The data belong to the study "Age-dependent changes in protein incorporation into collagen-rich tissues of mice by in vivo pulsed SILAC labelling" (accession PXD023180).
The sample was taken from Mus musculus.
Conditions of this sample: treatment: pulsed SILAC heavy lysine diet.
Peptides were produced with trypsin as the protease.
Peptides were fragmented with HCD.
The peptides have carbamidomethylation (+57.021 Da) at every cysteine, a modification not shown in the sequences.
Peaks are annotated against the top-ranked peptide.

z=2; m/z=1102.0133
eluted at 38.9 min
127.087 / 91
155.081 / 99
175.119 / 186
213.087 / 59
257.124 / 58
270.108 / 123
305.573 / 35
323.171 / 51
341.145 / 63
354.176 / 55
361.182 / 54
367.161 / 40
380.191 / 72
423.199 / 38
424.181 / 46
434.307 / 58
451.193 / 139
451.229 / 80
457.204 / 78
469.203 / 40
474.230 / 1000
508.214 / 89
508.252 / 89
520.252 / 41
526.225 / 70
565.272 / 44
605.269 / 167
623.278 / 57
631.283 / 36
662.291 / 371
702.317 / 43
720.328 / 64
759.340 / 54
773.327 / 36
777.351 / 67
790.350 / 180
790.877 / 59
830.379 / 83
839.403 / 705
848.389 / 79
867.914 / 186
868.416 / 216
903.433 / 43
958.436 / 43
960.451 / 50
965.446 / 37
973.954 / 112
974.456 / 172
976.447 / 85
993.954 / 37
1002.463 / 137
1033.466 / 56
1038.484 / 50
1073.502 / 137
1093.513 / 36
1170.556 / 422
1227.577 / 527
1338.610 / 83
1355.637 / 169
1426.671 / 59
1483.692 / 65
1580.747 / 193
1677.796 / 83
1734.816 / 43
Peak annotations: 474.230 -> y4 | 839.403 -> y17++ | 1227.577 -> y12 | 1170.556 -> y11 | 662.291 -> y6 | 868.416 -> y18++ 13C | 1580.747 -> y16 | 175.119 -> y1 | 867.914 -> y18++ | 790.350 -> y7 | 974.456 -> y20++ 13C | 1355.637 -> y13 | 605.269 -> y5 | 451.193 -> b6-H2O | 1073.502 -> y10 | 1002.463 -> y21++ | 270.108 -> internal GPD | 973.954 -> y20++ | 155.081 -> internal GP | 127.087 -> internal GP-CO | 508.214 -> b7-H2O | 508.252 -> internal PPGAQG | 976.447 -> b12 | 1677.796 -> y17 | 830.379 -> b11-H2O | 1338.610 -> y13-NH3 | 451.229 -> internal PPGAQ | 848.389 -> b11 | 457.204 -> y4-NH3 | 526.225 -> b7 | 777.351 -> b10 | 1483.692 -> y15 | 720.328 -> b9 | 341.145 -> internal AGPD | 790.877 -> y16++ | 1426.671 -> y14 | 213.087 -> internal PD | 257.124 -> b4 | 623.278 -> b8 | 1033.466 -> b13 | 354.176 -> b5 | 361.182 -> y3 | 759.340 -> b10-H2O | 323.171 -> internal PPGA | 960.451 -> y9 | 958.436 -> b12-H2O | 903.433 -> y8 | 702.317 -> b9-H2O | 1734.816 -> y18 | 469.203 -> b6 | 367.161 -> internal PDGP | 965.446 -> y20-NH3++ | 993.954 -> y21-NH3++ | 773.327 -> y7-NH3
Likeliest peptide: GAAGPDGPPGAQGPP(ox)GLQGMP(ox)GER
ID confidence: medium, 75%
Measured neutral mass: 2202.012 Da